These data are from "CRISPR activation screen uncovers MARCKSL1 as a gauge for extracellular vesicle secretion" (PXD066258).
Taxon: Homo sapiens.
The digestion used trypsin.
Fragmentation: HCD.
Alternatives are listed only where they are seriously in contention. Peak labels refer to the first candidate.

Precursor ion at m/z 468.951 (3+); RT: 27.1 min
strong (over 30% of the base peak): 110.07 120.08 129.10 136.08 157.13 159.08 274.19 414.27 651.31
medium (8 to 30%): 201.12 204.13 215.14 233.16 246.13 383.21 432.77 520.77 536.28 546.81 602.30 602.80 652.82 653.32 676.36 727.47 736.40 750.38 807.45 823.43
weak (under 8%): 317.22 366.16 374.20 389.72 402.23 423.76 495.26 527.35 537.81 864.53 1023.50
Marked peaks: 204.13 y2, 317.22 y3, 414.27 y4, 527.35 y5, 727.47 y7, 864.53 y8, 432.77 y8(2+), 546.81 y10(2+), 383.21 b7(2+), 129.10 y1-H2O, 423.76 y8-H2O(2+), 537.81 y10-H2O(2+), 374.20 b7-H2O(2+), 157.13 a2, 366.16 int PMH, 110.07 immonium H
Possible identities:
1. ALKPMHSLIPLGK - 99%
Modified residues: none | Calculated mass: 1403.8323 Da | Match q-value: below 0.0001 | Neutral mass: 1403.831 Da | Stretches of unproven order: A1-K3, P4-M5, G12-K13